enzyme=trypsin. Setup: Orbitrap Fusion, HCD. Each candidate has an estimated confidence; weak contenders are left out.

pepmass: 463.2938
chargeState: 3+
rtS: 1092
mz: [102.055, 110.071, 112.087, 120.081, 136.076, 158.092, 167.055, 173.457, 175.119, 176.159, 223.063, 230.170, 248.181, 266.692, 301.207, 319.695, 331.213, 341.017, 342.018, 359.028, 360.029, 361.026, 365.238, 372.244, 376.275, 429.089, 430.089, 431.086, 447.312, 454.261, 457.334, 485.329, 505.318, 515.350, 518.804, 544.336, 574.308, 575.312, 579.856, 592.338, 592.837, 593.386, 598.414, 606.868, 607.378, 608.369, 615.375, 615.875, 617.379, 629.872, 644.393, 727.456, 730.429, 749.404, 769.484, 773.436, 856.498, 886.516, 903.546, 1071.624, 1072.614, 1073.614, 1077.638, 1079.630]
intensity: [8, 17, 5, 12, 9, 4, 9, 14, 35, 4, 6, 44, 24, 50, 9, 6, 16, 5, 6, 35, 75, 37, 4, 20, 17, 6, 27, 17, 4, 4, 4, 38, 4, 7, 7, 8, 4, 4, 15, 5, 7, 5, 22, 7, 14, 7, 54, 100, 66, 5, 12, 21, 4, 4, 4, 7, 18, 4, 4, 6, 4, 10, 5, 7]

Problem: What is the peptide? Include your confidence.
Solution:
1) [TMT6plex]-AAILEEK[TMT6plex]R (near certain, 99%)

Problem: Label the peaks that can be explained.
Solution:
  175.119 y(1)
  266.692 y(2)++
  331.213 y(3)++
  903.546 y(5)
  544.336 y(7)++
  301.207 b(1)
  372.244 b(2)
  485.329 b(3)
  598.414 b(4)
  727.456 b(5)
  856.498 b(6)
  607.378 b(7)++
  158.092 y(1)-NH3
  515.350 y(2)-NH3
  644.393 y(3)-NH3
  773.436 y(4)-NH3
  886.516 y(5)-NH3
  457.334 a(3)
  102.055 imm E
  112.087 imm R-NH3
  230.170 intact tag

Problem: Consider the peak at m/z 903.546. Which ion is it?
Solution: m/z 903.546 represents y(5), namely the last 5 residues (LEEKR), charge 1+.

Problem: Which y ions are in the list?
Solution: y1, y2, y3, y5 and y7.